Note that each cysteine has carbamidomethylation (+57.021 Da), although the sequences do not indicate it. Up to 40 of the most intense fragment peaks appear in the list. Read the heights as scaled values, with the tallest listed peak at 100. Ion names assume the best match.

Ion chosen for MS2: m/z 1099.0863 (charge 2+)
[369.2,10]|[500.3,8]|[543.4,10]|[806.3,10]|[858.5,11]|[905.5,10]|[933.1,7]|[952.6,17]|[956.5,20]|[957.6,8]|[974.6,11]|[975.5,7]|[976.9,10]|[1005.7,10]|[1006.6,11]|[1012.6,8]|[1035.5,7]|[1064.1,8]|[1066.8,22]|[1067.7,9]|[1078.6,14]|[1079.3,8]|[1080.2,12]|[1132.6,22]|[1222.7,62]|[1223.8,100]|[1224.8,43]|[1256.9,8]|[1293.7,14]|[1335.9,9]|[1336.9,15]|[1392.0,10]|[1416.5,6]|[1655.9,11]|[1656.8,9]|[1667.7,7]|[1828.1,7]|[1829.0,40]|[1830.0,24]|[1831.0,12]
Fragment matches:
369.2 → y3 +PPR
1223.8 → y11
1336.9 → y12 +L
974.6 → b9
1829.0 → b17
1012.6 → y9-NH3
956.5 → b9-H2O
957.6 → b9-H2O iso1
975.5 → b9 iso1
1224.8 → y11 iso1
1830.0 → b17 iso1
Peptide candidates:
1. VSFPVDSELPPN[Deamidated]VSVFIPPR (toss-up, 55%)
Neutral mass: 2196.158 Da

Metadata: Sample origin: Rattus norvegicus. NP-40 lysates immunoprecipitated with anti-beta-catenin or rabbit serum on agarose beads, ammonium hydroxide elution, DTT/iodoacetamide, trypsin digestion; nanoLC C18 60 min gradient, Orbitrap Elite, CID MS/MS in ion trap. Experimental condition: strain: A10 (ATCC CRL-1476); material: aortic vascular smooth muscle cells; medium: high glucose DMEM with 10% fetal bovine serum; treatment: rabbit serum control pull-down; extract: immunoprecipitate eluate. Proteolytic enzyme: trypsin. The instrument was LTQ Orbitrap Elite, and the fragmentation method was CID. Expect fragment mass errors of up to 0.5 m/z.